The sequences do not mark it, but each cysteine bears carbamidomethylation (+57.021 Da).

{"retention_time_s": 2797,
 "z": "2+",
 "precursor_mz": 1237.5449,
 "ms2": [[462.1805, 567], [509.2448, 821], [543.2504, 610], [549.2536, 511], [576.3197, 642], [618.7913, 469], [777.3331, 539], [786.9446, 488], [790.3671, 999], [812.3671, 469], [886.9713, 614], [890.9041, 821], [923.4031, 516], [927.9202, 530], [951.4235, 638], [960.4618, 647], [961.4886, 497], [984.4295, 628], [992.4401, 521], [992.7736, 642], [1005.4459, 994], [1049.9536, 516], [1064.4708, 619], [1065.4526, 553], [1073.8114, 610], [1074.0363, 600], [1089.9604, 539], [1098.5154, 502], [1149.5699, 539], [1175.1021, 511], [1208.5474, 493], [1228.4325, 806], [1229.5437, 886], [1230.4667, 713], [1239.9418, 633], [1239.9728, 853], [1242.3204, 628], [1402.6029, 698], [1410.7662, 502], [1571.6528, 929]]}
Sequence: unidentified
Measured neutral mass: 2473.075 Da

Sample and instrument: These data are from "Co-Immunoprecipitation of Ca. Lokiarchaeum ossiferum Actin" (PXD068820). Taxonomy: Candidatus Lokiarchaeum ossiferum. Experimental condition: material: formaldehyde-crosslinked cell lysate; treatment: anti-Lokiactin antibody pull-down; extract: immunoprecipitation, on-bead digest. Digestion of the proteins employed trypsin. Acquisition instrument: timsTOF HT.